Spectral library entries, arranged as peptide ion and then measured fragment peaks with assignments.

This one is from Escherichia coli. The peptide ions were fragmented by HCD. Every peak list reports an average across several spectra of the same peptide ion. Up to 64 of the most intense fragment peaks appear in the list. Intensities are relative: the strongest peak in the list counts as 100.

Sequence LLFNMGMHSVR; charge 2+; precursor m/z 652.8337
110.07;45[imm. H] 120.08;100[imm. F] 129.10;77 130.09;15 136.08;41
147.11;29 166.06;20 175.12;37[y1] 187.07;14 187.11;82[SV internal]
197.13;12 199.18;97[a2] 201.12;14 215.10;32 217.08;18
227.18;65[b2] 229.12;11 233.16;13 234.12;14[FN-CO internal] 244.13;45
251.15;34 258.11;48 260.11;11 261.09;10 262.12;26[FN internal]
276.13;27 294.18;14 330.13;16 343.20;14 357.21;11
361.22;18[y3] 371.19;11 375.20;12[LFN internal] 409.19;11[y7^2+] 413.16;22[GMHS internal]
431.18;20 466.22;19[y8^2+] 498.28;25[y4] 504.28;22 531.24;12[y9-NH3^2+]
539.75;40[y9^2+] 552.31;19 596.29;16[y10^2+] 602.31;17 619.31;15
629.32;13[y5] 644.33;11[parent-NH3^2+] 648.82;16 674.38;27 678.32;17
686.34;85[y6] 763.37;94 782.37;17 787.47;36 806.44;10
817.38;50[y7] 848.42;16 876.45;32 931.42;73[y8] 934.54;59
949.47;14 1061.46;12[y9-NH3] 1078.49;88[y9] 1092.52;36
Assignment confidence: 0.99

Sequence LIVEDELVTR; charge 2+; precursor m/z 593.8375
169.03;25 171.11;5 175.12;18[y1] 182.05;5 183.08;4
185.17;7 198.09;4 199.18;84[a2] 201.09;4 201.12;13[VT internal]
212.10;6 213.05;9 223.11;8 226.08;10 227.18;44[b2]
228.13;4 229.12;13[VE internal] 233.13;4 239.09;5 240.10;6
249.16;4 257.08;10 258.11;15 261.13;14 276.17;4[y2]
285.01;8 293.10;8 299.06;4 301.10;10 312.05;7
325.19;16 330.06;10 343.20;11 345.13;5 353.18;4
355.07;24 371.19;4 375.24;4[y3] 387.20;10 410.03;16
428.04;37 458.24;9 466.72;6 486.29;4 488.32;7[y4]
495.22;19 508.00;38 524.23;10 544.80;5 572.93;9
575.29;4 577.23;7 617.36;12[y5] 637.32;33 639.89;4
672.32;4 680.25;14 732.39;29[y6] 843.42;4[y7-H2O] 861.43;45[y7]
960.50;100[y8] 1013.52;5 1047.46;4 1073.59;5[y9]
Assignment confidence: 0.99